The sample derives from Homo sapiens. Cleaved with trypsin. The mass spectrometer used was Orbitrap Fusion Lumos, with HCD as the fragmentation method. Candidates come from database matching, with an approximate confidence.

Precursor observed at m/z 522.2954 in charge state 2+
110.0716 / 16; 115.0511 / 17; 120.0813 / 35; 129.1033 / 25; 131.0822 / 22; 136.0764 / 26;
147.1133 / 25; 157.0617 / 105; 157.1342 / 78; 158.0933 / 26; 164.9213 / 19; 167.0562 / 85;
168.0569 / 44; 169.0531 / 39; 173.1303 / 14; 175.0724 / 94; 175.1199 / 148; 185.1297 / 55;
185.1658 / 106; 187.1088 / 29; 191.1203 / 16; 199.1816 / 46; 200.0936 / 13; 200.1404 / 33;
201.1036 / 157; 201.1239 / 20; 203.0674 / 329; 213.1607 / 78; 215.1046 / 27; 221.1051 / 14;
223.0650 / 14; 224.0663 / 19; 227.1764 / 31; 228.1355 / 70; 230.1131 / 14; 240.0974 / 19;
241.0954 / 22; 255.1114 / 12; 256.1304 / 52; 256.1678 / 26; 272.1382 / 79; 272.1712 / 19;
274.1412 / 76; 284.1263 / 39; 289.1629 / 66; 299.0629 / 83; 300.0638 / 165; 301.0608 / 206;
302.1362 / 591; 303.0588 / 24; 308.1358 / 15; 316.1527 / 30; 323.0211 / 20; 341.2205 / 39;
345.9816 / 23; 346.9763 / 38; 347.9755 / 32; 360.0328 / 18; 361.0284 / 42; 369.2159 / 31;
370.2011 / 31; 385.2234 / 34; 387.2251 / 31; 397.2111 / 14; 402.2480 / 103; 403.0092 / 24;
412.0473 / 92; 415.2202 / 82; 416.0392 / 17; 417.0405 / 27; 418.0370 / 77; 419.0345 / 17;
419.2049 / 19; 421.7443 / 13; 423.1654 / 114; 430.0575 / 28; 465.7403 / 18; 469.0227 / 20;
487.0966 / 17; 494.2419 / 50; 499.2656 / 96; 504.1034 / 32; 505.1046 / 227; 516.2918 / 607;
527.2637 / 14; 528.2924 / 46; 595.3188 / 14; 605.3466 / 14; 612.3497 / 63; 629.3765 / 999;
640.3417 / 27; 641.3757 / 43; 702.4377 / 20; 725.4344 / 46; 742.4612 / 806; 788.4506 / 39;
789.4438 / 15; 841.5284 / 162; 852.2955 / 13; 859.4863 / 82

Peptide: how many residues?
Residues: 9.

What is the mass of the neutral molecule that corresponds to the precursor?
The m/z less the proton mass (1.00728), all multiplied by 2, is 1042.576 Da.

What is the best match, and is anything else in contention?
SDVLLNLNR
Confidence: confident, 99%

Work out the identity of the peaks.
  175.1199 y1+
  289.1629 y2+
  402.2480 y3+
  516.2918 y4+
  629.3765 y5+
  742.4612 y6+
  841.5284 y7+
  203.0674 b2+
  302.1362 b3+
  415.2202 b4+
  158.0933 y1-NH3+
  272.1382 y2-NH3+
  385.2234 y3-NH3+
  499.2656 y4-NH3+
  612.3497 y5-NH3+
  725.4344 y6-NH3+
  284.1263 b3-H2O+
  397.2111 b4-H2O+
  175.0724 a2+
  274.1412 a3+
  387.2251 a4+
  185.1658 int. VL-CO
  187.1088 int. DV-CO
  199.1816 int. LL-CO
  200.1404 int. LN-CO
  213.1607 int. VL
  215.1046 int. DV
  227.1764 int. LL
  228.1355 int. LN
  341.2205 int. LLN

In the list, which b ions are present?
b2, b3 and b4.